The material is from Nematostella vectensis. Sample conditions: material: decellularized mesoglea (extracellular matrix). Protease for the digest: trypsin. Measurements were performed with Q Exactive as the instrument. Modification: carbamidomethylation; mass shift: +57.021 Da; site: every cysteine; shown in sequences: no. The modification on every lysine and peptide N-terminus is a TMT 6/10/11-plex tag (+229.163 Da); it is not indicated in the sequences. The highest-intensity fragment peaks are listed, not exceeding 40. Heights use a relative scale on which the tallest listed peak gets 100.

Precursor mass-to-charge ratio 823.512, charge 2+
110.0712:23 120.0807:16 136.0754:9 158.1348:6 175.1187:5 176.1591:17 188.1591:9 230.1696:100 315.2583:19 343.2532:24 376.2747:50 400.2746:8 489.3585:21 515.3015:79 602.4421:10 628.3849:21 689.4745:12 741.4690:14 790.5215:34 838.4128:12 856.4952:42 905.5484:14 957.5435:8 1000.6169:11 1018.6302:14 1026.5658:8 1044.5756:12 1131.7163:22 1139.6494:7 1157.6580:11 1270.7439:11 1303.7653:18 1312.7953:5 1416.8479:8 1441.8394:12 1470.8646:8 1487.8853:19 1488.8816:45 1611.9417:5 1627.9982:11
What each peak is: 230.1696 = whole tag; 315.2583 = a1; 343.2532 = b1; 376.2747 = y1; 400.2746 = b2; 489.3585 = y2; 515.3015 = b3; 602.4421 = y3; 628.3849 = b4; 689.4745 = y4; 741.4690 = b5; 790.5215 = y5; 856.4952 = b6; 905.5484 = y6; 957.5435 = b7; 1000.6169 = y7-H2O; 1018.6302 = y7; 1026.5658 = b8-H2O; 1044.5756 = b8; 1131.7163 = y8; 1139.6494 = b9-H2O; 1157.6580 = b9; 1270.7439 = b10; 1303.7653 = y10
Proposed sequence: IGDILDTSLLK (prob. 99%)
Modified residues: only the fixed ones; Chemical formula: C69[13C]8H134N14[15N]2O22; Monoisotopic mass: 1645.0068 Da; Intensity explained: 73%; Backbone bonds with an ion: 10 of 10; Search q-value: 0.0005; Protein's organism: Nematostella vectensis; Residues whose order the peaks leave open: none